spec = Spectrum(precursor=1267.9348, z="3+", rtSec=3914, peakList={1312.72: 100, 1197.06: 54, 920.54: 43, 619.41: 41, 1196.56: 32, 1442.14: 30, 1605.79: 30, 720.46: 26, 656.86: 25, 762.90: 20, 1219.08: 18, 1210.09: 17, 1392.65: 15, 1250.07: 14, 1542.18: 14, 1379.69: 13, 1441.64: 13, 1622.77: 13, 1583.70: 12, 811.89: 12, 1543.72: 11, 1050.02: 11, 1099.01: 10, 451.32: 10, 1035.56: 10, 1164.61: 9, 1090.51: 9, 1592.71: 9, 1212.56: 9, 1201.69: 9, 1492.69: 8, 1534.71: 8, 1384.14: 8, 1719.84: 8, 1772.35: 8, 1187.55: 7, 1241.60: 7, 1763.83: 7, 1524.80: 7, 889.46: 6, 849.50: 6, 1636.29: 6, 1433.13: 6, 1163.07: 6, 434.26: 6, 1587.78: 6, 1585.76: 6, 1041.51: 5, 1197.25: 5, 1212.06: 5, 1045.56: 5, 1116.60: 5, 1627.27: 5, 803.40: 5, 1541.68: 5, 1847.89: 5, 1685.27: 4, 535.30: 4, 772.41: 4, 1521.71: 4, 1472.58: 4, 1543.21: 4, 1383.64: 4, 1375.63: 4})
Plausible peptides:
1. (tmtpro)-ETPAGERALT(ph)PDSASSGANPESQEDAETPAK(tmtpro)	0.99
Modifications: a TMTpro tag on the N-terminus, phosphorylation on T10 and a TMTpro tag on K31; Molecular formula: C142[13C]14H252N39[15N]4O64P; Theoretical neutral mass: 3800.7875 Da; Precursor error: -1.3 ppm; Share of listed intensity explained: 81%; Cleavages seen: 18 of 30; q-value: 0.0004; From protein: Pleckstrin homology domain-containing family O member 2 (Plekho2, Q8K124); Species: Mus musculus; Observed mass: 3800.783 Da
Identified fragments:
434.26: b1
451.32: y1
535.30: b2
619.41: y3
656.86: b10-98^2
720.46: y4
762.90: b12-98^2
803.40: y12^2
811.89: b12^2
849.50: y5
889.46: b6
920.54: y6
1035.56: y7
1045.56: b7
1050.02: b19-98^2
1090.51: y19^2
1099.01: b19^2
1116.60: b8
1163.07: b21-98^2
1164.61: y8
1187.55: y21-18^2
1196.56: y21^2
1197.06: y21^2 isotope
1212.06: b21^2
1212.56: b21^2 isotope
1312.72: b10-98
1379.69: y10
1392.65: b25-98^2
1433.13: b25-17^2
1441.64: b25^2
1442.14: b25^2 isotope
1492.69: b27-98^2
1524.80: b12-98
1541.68: b27^2
1542.18: b27^2 isotope
1543.21: b28-98^2
1543.72: b28-98^2 isotope
1583.70: b28-17^2
1587.78: y12-18
1605.79: y12
1622.77: b12
1719.84: y13
1847.89: y15

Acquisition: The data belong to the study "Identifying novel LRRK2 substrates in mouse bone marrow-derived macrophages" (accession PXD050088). The sample was prepared from Mus musculus. The study asks how the Parkinson's disease-linked LRRK2 G2019S variant, and a kinase-dead D1994A mutant, change LRRK2 substrate phosphorylation in mouse bone marrow-derived macrophages after lysosomal damage. Wild-type and mutant macrophages, untreated or treated with LLOMe, were compared by TMTpro 16-plex proteomics and phosphoproteomics with four replicates per condition. Cells lysed in urea buffer, reduced, alkylated, digested with LysC and trypsin, TMTpro 16-plex labelled and pooled. Phosphopeptides enriched by sequential metal oxide affinity chromatography (SMOAC), basic reversed-phase fractionated, analysed on an Orbitrap Eclipse with HCD MS2 or SPS MS3. Sample details: material: bone marrow-derived macrophages. Digestion enzyme: trypsin. Setup: Orbitrap Eclipse, CID.